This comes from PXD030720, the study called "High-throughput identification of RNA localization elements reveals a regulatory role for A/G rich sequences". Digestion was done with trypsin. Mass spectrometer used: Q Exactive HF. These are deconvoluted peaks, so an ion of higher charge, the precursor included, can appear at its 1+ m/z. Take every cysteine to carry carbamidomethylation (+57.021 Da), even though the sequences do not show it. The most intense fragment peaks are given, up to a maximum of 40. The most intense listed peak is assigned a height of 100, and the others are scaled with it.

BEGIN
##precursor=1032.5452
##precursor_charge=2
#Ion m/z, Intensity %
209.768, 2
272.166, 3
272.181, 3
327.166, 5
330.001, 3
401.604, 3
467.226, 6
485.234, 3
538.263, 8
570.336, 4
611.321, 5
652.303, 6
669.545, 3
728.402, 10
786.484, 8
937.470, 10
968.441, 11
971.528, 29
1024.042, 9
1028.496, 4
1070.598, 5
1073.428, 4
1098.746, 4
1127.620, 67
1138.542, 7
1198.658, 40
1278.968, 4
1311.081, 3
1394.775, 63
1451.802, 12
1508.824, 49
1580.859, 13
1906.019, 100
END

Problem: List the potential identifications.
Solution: ASPAGTAGGPVAGVATAGTGPVAAR
Probability correct: 99%

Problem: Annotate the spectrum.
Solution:
* 327.166 = b4
* 467.226 = b6-H2O
* 485.234 = b6
* 538.263 = b7-H2O
* 570.336 = y6
* 652.303 = b9-H2O
* 728.402 = y8
* 937.470 = b12
* 971.528 = y11
* 1024.042 = precursor-NH3^2
* 1070.598 = y12
* 1127.620 = y13
* 1198.658 = y14
* 1394.775 = y16
* 1451.802 = y17
* 1508.824 = y18
* 1906.019 = y23

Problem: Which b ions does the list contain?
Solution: b4, b6 and b12.

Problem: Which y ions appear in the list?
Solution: y6, y8, y11, y12, y13, y14, y16, y17, y18 and y23.